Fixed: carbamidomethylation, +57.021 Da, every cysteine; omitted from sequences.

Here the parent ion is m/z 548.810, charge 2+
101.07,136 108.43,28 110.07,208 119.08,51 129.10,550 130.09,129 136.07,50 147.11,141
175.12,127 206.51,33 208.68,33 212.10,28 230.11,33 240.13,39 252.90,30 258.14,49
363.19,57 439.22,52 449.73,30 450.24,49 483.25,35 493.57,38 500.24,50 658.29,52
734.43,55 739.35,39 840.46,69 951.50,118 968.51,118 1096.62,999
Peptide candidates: {"KQNLLHSEK": "secure"}
PTMs: none | Calculated mass: 1095.6037 Da | Share of listed intensity explained: 47% | Backbone bonds with an ion: 5 of 8 | Source protein: Protein phosphatase 1 regulatory subunit 12A (PPP1R12A, O14974)
Interpreted peaks: 101.07 [immonium Q], 110.07 [immonium H], 129.10 [y1-H2O], 130.09 [y1-NH3], 147.11 [y1], 240.13 [b2-NH3], 258.14 [y2-H2O], 363.19 [y3], 500.24 [y4], 734.43 [b6], 840.46 [y7], 968.51 [y8]

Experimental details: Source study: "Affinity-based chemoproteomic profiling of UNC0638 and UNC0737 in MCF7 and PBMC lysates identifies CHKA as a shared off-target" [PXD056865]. Sample: Homo sapiens. Affinity-based chemoproteomics was used to find protein targets of the G9a/GLP inhibitor UNC0638 and its inactive control UNC0737. A biotinylated UNC0638 analogue on streptavidin beads enriched binders from MCF7 or PBMC lysates pre-incubated with DMSO, UNC0638 or UNC0737 as competitors. Lysates competed with 20 µM compound or DMSO, enriched on UNC0965 streptavidin beads, eluted, reduced, alkylated, precipitated, trypsin digested, SPE desalted; nano-UPLC EASY-spray C18, 60 min gradient, Q Exactive DDA top15 HCD, label-free quantification. Sample conditions: strain: peripheral blood mononuclear cells; material: whole cell lysate; extract: affinity pull-down on immobilised UNC0965 (biotinylated UNC0638). Digestion protease: trypsin. Instrument used: Q Exactive. These are deconvoluted peaks, so an ion of higher charge, the precursor included, can appear at its 1+ m/z.